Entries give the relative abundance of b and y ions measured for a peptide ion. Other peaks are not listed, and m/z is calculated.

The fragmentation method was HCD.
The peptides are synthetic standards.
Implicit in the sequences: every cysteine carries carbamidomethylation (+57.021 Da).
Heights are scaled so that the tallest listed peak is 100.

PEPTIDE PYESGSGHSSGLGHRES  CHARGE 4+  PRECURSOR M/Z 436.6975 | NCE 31
106.050:16 (y1)
261.123:20 (b2)
264.630:25 (y4++)
293.141:21 (y5++)
349.683:7 (y6++)
356.172:15 (y10+++)
375.179:5 (y11+++)
378.193:9 (y7++)
390.166:10 (b3)
391.194:20 (y3)
404.190:5 (y12+++)
408.170:6 (b8++)
421.709:14 (y8++)
423.197:9 (y13+++)
451.686:5 (b9++)
452.208:17 (y14+++)
465.225:29 (y9++)
477.198:5 (b4)
495.222:6 (y15+++)
523.712:13 (b11++)
528.253:50 (y4)
533.755:19 (y10++)
549.577:3 (y16+++)
562.266:15 (y11++)
585.274:66 (y5)
634.292:32 (y13++)
677.808:100 (y14++)
698.358:5 (y6)
742.330:23 (y15++)
755.379:15 (y7)
842.411:15 (y8)
929.444:20 (y9)

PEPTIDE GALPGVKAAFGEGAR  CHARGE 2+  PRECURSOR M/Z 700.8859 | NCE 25
175.119:3 (y1)
242.150:5 (b3)
303.178:4 (y3)
396.224:1 (b5)
453.743:2 (y9++)
489.242:2 (y5)
495.293:6 (b6)
503.277:1 (y10++)
531.788:1 (y11++)
580.315:100 (y12++)
636.310:4 (y6)
636.857:12 (y13++)
694.425:2 (b8)
707.347:7 (y7)
765.462:2 (b9)
778.384:12 (y8)
906.479:12 (y9)
1005.548:2 (y10)
1062.569:4 (y11)
1159.622:15 (y12)

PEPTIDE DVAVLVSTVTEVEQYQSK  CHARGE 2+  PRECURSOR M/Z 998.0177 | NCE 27
147.113:4 (y1)
215.103:11 (b2)
234.145:16 (y2)
286.140:64 (b3)
362.203:15 (y3)
385.208:76 (b4)
498.292:75 (b5)
525.267:21 (y4)
597.361:47 (b6)
653.325:18 (y5)
684.393:11 (b7)
782.368:28 (y6)
785.440:5 (b8)
805.917:1 (y14++)
881.436:28 (y7)
884.509:5 (b9)
985.556:4 (b10)
1010.479:27 (y8)
1111.527:96 (y9)
1114.599:1 (b11)
1210.595:36 (y10)
1213.667:4 (b12)
1311.643:35 (y11)
1398.675:100 (y12)
1497.743:41 (y13)
1610.827:26 (y14)
1709.896:2 (y15)

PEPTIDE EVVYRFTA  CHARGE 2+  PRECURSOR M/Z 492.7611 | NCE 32
229.118:28 (b2)
328.187:4 (b3)
329.171:1 (y5++)
494.272:80 (y4)
657.336:100 (y5)
756.404:73 (y6)

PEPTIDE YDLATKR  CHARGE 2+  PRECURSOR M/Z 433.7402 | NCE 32
175.119:28 (y1)
238.153:5 (y4++)
279.098:51 (b2)
294.695:26 (y5++)
303.214:6 (y2)
352.208:16 (y6++)
392.182:7 (b3)
404.262:39 (y3)
463.219:1 (b4)
475.299:94 (y4)
588.383:100 (y5)
703.410:97 (y6)

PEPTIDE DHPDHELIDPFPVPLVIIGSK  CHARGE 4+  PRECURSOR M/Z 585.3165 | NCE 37
147.113:4 (y1)
234.145:5 (y2)
253.093:39 (b2)
291.166:16 (y3)
301.620:2 (b5++)
350.146:4 (b3)
366.141:24 (b6++)
404.250:23 (y4)
413.773:23 (y8++)
422.683:25 (b7++)
465.173:2 (b4)
479.225:6 (b8++)
517.334:19 (y5)
536.738:100 (b9++)
585.265:40 (b10++)
585.368:25 (y11++)
602.232:6 (b5)
616.403:26 (y6)
658.799:7 (b11++)
707.325:2 (b12++)
729.487:13 (y7)
731.274:14 (b6)
826.540:64 (y8)
844.358:16 (b7)
925.608:3 (y9)
957.442:16 (b8)
1022.661:4 (y10)
1072.469:41 (b9)
1169.522:3 (b10)
1316.591:4 (b11)

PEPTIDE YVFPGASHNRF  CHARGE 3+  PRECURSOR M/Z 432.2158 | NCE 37
166.086:29 (y1)
263.139:16 (b2)
287.148:7 (y4++)
322.187:10 (y2)
330.664:11 (y5++)
366.183:11 (y6++)
394.694:22 (y7++)
436.230:18 (y3)
443.220:57 (y8++)
573.289:23 (y4)
660.321:32 (y5)
731.358:24 (y6)
788.380:100 (y7)
885.433:28 (y8)

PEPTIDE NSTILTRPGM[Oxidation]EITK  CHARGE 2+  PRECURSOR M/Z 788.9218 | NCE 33
147.113:43 (y1)
202.082:59 (b2)
248.160:100 (y2)
303.130:42 (b3)
361.245:14 (y3)
416.214:19 (b4)
490.287:7 (y4)
581.318:11 (y10++)
637.860:12 (y11++)
688.384:19 (y12++)
731.900:11 (y13++)
786.447:61 (b7)
791.397:35 (y7)
883.500:11 (b8)
947.498:10 (y8)
1048.546:35 (y9)
1161.630:61 (y10)
1216.599:35 (b11)
1274.714:21 (y11)
1329.683:32 (b12)
1375.761:14 (y12)
1430.731:9 (b13)

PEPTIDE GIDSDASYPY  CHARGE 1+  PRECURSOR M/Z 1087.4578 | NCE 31
171.113:7 (b2)
182.081:2 (y1)
279.134:100 (y2)
286.140:11 (b3)
373.172:7 (b4)
442.197:30 (y3)
488.199:10 (b5)
559.236:7 (b6)
600.266:3 (y5)
646.268:12 (b7)
809.331:4 (b8)

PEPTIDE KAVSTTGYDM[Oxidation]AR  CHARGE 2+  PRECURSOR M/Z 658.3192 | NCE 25
175.119:6 (y1)
200.139:27 (b2)
246.156:2 (y2)
299.208:50 (b3)
386.240:20 (b4)
393.191:30 (y3)
487.287:22 (b5)
508.218:10 (y4)
509.219:3 (y9++)
558.753:6 (y10++)
588.335:19 (b6)
594.272:5 (y11++)
645.357:8 (b7)
671.282:15 (y5)
728.303:53 (y6)
808.420:6 (b8)
829.351:50 (y7)
923.447:28 (b9)
930.399:43 (y8)
1017.431:100 (y9)
1070.482:2 (b10)
1116.499:69 (y10)
1141.519:4 (b11)
1187.536:66 (y11)

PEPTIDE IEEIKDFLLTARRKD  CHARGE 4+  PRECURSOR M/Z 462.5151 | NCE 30
134.045:15 (y1)
243.134:11 (b2)
262.140:2 (y2)
372.177:5 (b3)
373.717:2 (y6++)
418.241:1 (y3)
430.259:12 (y7++)
454.933:11 (y11+++)
477.273:1 (b12+++)
486.801:10 (y8++)
492.628:15 (y12+++)
529.307:3 (b13+++)
535.642:9 (y13+++)
560.335:27 (y9++)
578.656:100 (y14+++)
617.849:48 (y10++)
681.896:48 (y11++)
738.438:22 (y12++)
802.960:2 (y13++)